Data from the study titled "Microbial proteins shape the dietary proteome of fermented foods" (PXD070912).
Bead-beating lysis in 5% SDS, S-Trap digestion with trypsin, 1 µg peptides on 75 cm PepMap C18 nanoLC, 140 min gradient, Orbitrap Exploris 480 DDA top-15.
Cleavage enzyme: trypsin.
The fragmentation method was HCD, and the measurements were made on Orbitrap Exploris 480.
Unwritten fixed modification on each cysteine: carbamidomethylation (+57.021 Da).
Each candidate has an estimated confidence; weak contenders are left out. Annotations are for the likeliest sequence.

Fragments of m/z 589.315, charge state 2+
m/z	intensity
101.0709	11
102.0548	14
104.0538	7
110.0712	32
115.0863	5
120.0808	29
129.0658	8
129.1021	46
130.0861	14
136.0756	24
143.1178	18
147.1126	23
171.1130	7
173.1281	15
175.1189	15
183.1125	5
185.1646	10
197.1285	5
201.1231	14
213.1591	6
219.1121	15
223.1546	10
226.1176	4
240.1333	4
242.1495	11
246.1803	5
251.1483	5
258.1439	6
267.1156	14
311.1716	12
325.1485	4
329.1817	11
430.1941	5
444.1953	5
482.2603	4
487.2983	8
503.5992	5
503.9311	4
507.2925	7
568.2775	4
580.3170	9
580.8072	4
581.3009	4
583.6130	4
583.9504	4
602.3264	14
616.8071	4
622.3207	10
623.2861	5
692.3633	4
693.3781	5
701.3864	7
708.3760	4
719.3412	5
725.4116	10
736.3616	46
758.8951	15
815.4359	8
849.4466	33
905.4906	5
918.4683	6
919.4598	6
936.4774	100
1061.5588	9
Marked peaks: 101.07 is a2, 120.08 is imm F, 129.07 is b2, 129.10 is y1-H2O, 130.09 is y1-NH3, 143.12 is internal GI-CO, 147.11 is y1, 171.11 is internal GI, 173.13 is internal IS-CO, 183.11 is internal IS-H2O, 201.12 is internal IS, 240.13 is internal GIS-H2O, 242.15 is b3, 246.18 is y2, 258.14 is internal GIS, 311.17 is b4-H2O, 329.18 is b4, 430.19 is internal SLND, 507.29 is y4, 622.32 is y5, 719.34 is y6-NH3, 736.36 is y6, 849.45 is y7, 918.47 is y8-H2O, 919.46 is y8-NH3, 936.48 is y8
Matches:
- AGISLNDNFVK, very high
Modified residues: none
Monoisotopic mass: 1176.6139 Da
Share of listed intensity explained: 59%
Precursor neutral mass: 1176.615 Da
Residues the ladder does not order: A1-G2, N8-F9